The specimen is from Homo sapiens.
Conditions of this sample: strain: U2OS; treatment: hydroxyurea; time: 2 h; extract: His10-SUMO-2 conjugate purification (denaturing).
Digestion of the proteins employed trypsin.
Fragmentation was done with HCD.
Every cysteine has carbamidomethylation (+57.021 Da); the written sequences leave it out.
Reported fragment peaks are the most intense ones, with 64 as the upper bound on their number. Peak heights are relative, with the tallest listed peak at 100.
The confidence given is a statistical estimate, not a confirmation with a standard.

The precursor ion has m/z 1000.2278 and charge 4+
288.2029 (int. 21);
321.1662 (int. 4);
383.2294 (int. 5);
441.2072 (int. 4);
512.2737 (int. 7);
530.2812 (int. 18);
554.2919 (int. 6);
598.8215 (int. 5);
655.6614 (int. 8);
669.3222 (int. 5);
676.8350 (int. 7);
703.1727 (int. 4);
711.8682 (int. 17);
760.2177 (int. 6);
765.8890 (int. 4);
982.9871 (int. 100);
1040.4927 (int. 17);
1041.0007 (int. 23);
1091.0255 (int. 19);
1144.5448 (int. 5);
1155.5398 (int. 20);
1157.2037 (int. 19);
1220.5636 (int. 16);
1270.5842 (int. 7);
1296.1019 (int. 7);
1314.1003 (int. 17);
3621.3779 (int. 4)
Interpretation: TLSVEPSQQLDTASTEETDPETSQPEPNRPSELDLR at M+1 90%
Modifications: none
Matched intensity: 80%
Bond coverage: 10 of 35
Protein: Gem-associated protein 5 (GEMIN5, Q8TEQ6)
Order not fixed by the main ion series: T1-E5, P6-A13, T15-E16, P20-Q24, P25-E26, P27-D34, L35-R36
Peak assignments: y17++ (982.9871); y18++ 13C (1041.0007); y2 (288.2029); y20++ (1155.5398); y19++ (1091.0255); b5 (530.2812); y18++ (1040.4927); y23++ (1314.1003); y12++ (711.8682); y17+++ (655.6614); b5-H2O (512.2737); y22++ (1270.5842); internal PSQQL (554.2919); y10++ (598.8215); b4-H2O (383.2294); internal PSQQLD (669.3222); internal PSQQ (441.2072)